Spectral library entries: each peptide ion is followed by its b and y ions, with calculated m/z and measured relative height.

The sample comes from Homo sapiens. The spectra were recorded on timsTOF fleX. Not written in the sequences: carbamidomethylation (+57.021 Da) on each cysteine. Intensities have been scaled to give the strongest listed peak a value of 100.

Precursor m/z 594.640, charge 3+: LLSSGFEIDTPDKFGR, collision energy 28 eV
227.175 33 b2+
314.207 18 b3+
458.261 15 b5+
507.304 14 y4+
589.296 42 y10++
622.331 24 y5+
662.830 20 y11++
691.341 31 y12++
719.383 27 y6+
734.857 58 y13++
778.373 100 y14++
820.431 20 y7+
834.915 23 y15++
935.458 40 y8+
1048.542 13 y9+
1177.585 21 y10+
1381.675 8 y12+

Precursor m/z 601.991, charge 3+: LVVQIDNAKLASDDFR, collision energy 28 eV
312.228 20 b3+
322.187 18 y2+
437.214 15 y3+
440.287 12 b4+
552.241 29 y4+
553.371 17 b5+
568.788 34 y10++
626.302 20 y11++
639.273 13 y5+
682.844 33 y12++
710.310 19 y6+
741.894 14 b14++
746.873 23 y13++
796.407 100 y14++
823.394 11 y7+
845.942 20 y15++
853.478 11 b8+
951.489 11 y8+
1022.527 15 y9+
1136.569 2 y10+
1251.596 12 y11+
1364.680 11 y12+

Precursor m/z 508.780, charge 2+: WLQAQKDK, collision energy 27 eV
300.171 51 b2+
390.235 72 y3+
518.293 65 y4+
589.330 52 y5+
627.325 44 b5+
717.389 100 y6+
830.473 66 y7+
870.447 32 b7+

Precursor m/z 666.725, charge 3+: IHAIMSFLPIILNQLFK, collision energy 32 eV
322.187 15 b3+
400.710 33 b7++
407.265 25 y3+
435.271 32 b4+
438.271 38 y7++
457.252 58 b8++
494.813 37 y8++
505.778 28 b9++
535.324 17 y4+
543.340 51 y9++
562.320 22 b10++
566.312 25 b5+
599.882 64 y10++
618.862 31 b11++
649.367 46 y5+
653.344 24 b6+
762.451 44 y6+
782.452 10 y13++
796.455 30 b14++
800.412 100 b7+
875.535 37 y7+
913.496 37 b8+
988.619 21 y8+
1085.672 70 y9+
1123.633 28 b10+
1236.717 16 b11+

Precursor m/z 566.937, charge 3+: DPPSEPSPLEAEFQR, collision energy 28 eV
310.140 31 b3+
325.666 59 y5++
390.188 39 y6++
450.246 30 y3+
495.256 71 y8++
526.214 76 b5+
579.289 56 y4+
587.299 56 y10++
623.267 43 b6+
650.326 100 y5+
710.299 95 b7+
743.862 37 y13++
779.368 74 y6+
807.352 25 b8+
892.452 42 y7+
920.436 68 b9+
989.505 39 y8+
1049.479 16 b10+
1120.516 33 b11+